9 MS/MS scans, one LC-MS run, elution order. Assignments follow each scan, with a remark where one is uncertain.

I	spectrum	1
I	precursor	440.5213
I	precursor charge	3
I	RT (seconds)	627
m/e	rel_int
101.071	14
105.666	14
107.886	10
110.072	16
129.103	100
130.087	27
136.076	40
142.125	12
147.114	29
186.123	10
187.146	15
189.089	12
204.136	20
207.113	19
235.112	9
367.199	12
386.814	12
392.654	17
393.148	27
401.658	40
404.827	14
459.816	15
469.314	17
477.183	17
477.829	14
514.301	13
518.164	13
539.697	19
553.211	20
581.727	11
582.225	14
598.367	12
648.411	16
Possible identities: not identified

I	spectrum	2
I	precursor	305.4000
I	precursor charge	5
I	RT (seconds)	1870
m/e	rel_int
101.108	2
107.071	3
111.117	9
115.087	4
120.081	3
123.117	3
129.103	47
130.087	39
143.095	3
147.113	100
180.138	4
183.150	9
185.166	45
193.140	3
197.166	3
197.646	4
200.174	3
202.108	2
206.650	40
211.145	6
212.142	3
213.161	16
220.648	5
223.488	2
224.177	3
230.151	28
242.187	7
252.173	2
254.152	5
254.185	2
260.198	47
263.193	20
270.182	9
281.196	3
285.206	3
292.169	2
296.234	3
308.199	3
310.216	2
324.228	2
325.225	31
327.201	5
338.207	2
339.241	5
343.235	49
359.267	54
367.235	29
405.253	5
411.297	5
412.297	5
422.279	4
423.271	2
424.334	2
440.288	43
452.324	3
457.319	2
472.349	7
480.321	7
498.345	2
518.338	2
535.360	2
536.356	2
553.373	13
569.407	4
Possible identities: not identified
A peptide near this m/z would explain some peaks: TKLPIVIK [z=3] - y1 147.113, b2 230.151, y2 260.198, b3 343.235, y3 359.267, b4 440.288, y4 472.349, b5 553.373

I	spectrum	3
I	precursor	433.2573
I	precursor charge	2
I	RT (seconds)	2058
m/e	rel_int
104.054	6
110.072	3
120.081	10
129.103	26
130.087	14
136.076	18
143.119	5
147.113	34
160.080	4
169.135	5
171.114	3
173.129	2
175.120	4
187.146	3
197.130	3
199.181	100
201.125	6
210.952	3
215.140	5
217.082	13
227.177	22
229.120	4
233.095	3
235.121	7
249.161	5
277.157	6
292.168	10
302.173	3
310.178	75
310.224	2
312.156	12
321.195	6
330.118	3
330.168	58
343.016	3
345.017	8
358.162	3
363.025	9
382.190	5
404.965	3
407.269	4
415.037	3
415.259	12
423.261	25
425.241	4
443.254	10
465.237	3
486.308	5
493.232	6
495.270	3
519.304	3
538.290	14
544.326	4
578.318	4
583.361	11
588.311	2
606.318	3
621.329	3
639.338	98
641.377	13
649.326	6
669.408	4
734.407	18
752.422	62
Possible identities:
* ILTDIYK: 0.95
Mods: none | Monoisotopic mass: 864.4957 Da
Assignments: {"147.113": "y1", "310.178": "y2", "423.261": "y3", "538.290": "y4", "639.338": "y5", "752.422": "y6", "227.177": "b2", "443.254": "b4", "129.103": "y1-H2O", "130.087": "y1-NH3", "292.168": "y2-H2O", "621.329": "y5-H2O", "734.407": "y6-H2O", "425.241": "b4-H2O", "199.181": "a2", "415.259": "a4", "187.146": "LT-CO internal", "197.130": "LT-H2O internal", "201.125": "DI-CO internal", "215.140": "LT internal", "217.082": "TD internal", "229.120": "DI internal", "249.161": "IY-CO internal", "277.157": "IY internal", "312.156": "LTD-H2O internal", "330.168": "LTD internal", "493.232": "TDIY internal", "136.076": "imm. Y"}

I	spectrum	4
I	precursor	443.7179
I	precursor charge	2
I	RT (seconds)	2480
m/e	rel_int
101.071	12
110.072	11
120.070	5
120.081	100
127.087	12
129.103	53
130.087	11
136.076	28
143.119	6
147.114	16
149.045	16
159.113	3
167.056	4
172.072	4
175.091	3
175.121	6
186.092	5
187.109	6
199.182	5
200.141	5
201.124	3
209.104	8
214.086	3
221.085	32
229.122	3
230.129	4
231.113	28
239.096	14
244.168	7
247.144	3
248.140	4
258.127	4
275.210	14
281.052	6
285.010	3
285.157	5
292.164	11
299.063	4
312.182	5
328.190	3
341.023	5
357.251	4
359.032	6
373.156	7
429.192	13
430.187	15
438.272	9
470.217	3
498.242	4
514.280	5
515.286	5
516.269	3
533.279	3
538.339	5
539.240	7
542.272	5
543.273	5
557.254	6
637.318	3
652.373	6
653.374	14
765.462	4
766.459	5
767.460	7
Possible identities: no peptide assigned

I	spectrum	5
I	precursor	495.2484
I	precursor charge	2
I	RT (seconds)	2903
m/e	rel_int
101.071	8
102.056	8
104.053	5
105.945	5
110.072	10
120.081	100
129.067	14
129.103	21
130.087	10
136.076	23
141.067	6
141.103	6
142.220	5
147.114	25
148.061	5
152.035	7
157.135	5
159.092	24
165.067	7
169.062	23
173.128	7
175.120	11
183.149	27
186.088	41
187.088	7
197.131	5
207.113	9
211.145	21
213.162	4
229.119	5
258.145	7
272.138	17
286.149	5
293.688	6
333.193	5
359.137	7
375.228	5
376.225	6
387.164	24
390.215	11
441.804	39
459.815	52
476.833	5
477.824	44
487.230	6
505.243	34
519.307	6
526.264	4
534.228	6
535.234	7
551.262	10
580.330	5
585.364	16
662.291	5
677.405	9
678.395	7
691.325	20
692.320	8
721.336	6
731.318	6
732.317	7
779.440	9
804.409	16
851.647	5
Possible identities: unassigned

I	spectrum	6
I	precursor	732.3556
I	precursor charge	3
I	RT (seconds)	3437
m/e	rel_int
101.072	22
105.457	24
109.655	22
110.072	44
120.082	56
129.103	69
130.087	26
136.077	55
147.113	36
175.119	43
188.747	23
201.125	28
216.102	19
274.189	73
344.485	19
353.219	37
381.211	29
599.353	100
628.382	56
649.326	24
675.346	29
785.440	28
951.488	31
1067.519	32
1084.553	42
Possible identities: unknown

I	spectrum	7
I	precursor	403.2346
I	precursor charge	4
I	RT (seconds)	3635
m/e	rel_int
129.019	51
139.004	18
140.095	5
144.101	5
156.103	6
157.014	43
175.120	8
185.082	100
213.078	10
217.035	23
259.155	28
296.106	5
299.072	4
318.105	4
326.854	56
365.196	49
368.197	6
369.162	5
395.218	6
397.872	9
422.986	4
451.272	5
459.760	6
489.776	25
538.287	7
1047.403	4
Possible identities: unassigned

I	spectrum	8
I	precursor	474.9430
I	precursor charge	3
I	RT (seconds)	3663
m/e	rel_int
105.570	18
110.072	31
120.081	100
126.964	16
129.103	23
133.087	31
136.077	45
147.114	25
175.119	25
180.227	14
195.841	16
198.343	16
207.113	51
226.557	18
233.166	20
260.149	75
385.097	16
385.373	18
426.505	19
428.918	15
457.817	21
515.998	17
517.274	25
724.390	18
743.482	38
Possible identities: unidentified

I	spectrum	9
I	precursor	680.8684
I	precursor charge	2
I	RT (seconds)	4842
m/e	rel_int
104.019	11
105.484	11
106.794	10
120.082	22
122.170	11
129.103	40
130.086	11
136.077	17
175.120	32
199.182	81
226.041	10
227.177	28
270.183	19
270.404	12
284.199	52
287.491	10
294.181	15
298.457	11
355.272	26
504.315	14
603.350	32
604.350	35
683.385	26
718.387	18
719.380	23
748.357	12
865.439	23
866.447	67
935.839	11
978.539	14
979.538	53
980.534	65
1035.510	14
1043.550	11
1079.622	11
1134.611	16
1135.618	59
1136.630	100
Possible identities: none found

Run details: The sample is from Saccharomyces cerevisiae. Digest: trypsin. Acquired with HCD fragmentation.